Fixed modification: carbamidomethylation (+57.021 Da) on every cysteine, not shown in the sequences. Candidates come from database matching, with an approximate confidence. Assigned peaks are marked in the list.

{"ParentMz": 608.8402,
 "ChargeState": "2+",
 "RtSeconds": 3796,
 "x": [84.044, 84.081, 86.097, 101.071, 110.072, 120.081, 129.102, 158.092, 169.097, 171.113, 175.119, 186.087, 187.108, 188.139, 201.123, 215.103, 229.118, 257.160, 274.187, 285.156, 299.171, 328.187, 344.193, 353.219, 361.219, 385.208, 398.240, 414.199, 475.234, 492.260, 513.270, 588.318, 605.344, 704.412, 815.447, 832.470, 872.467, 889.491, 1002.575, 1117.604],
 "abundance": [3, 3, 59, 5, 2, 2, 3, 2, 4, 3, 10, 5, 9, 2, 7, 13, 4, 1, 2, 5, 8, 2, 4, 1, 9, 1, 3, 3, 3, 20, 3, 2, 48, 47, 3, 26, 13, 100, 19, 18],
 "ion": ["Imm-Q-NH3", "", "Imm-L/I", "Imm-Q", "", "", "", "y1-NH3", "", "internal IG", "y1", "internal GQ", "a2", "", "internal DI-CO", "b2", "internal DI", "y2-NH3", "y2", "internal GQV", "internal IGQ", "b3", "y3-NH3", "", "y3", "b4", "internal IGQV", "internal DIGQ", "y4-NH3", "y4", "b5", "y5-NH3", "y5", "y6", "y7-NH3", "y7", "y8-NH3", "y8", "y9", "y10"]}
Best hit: VDIGQVIMSVR
ID confidence: very high
Molecular formula: C52H93N15O16S | Precursor mass error: +1.1 ppm | Explained intensity: 97% | Bonds covered: 10 of 10 | Measured neutral mass: 1215.666 Da | Order not fixed by the main ion series: none

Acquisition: Source species: Schistosoma mansoni. Protein cleavage by trypsin.